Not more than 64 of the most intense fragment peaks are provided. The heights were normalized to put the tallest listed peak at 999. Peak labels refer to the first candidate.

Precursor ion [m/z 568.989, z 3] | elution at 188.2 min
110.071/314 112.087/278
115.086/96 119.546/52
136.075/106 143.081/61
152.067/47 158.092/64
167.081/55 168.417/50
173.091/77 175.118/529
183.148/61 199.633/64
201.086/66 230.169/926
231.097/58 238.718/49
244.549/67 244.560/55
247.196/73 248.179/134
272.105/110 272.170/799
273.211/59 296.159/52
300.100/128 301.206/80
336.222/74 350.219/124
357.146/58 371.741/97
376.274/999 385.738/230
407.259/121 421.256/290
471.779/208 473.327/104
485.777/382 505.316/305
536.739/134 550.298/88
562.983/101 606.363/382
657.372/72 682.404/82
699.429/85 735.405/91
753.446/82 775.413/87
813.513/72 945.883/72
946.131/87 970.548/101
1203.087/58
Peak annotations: y1 +K(tmt) = 376.274, y2 +E = 505.316, y3 +T = 606.363, y4 +E = 735.405, b4 = 699.429, b4(2+) = 350.219, b5(2+) +A = 385.738, b6(2+) +A = 421.256, b7 +E = 970.548, b7(2+) = 485.777, b8(2+) +E = 550.298, b4-NH3 = 682.404, b5-NH3 = 753.446, prec-H2O(3+) = 562.983, Imm-R-NH3 = 112.087, tag ion = 230.169
Sequence: (tmt)-RLAEAAEETEK(tmt)
Reliability: high, 99%
PTMs: a TMT 6/10/11-plex tag on the N-terminus and a TMT 6/10/11-plex tag on K11; Monoisotopic mass: 1703.9460 Da; Explained intensity: 50%; Source protein: Cilia- and flagella-associated protein 43 (CHLRE_08g374700v5, A0A2K3DHL8); Location: 1641-1651; Order taken from the database: R1-E4

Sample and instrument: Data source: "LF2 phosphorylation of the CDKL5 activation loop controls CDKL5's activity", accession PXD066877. Organism: Chlamydomonas reinhardtii. Flagella proteins separated by SDS-PAGE, in-gel trypsin digestion, TMT 6-plex labelling, high-pH reversed-phase fractionation (8 fractions) or Fe-NTA phosphopeptide enrichment; nanoLC C18 on Q Exactive Plus or Orbitrap Fusion. The sample: method: TMT 6-plex, Q Exactive Plus. Digestion enzyme: trypsin. Ions fragmented via HCD.